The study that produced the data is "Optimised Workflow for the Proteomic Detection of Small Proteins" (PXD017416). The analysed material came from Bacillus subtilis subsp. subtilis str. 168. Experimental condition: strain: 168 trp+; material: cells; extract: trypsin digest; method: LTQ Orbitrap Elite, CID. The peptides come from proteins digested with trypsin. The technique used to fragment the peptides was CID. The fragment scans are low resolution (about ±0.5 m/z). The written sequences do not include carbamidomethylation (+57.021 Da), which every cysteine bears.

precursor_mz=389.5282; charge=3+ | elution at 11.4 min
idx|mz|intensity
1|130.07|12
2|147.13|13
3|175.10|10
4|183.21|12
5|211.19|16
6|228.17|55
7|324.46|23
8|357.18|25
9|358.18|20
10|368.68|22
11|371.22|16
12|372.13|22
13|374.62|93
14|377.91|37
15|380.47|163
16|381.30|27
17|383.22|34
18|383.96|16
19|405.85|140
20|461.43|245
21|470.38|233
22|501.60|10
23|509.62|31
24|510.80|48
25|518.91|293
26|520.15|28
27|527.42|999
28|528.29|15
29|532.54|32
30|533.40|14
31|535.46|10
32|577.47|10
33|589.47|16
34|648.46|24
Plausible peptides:
  INEYKEQDK (99%)
Modifications: none
Explained intensity: 71%
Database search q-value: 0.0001
From protein: Surfactin synthase subunit 3 (srfAC, Q08787)
Residues: 107-115
Observed mass: 1165.563 Da
Residues the ladder does not order: Y4-K5, E6-D8
Marked peaks: 228.17: b2 | 357.18: b3 | 372.13: y3-H2O | 380.47: b6-H2O²⁺ | 405.85: y6²⁺ | 461.43: y7-H2O²⁺ | 470.38: y7²⁺ | 510.80: b8²⁺ | 527.42: y8²⁺ | 648.46: b5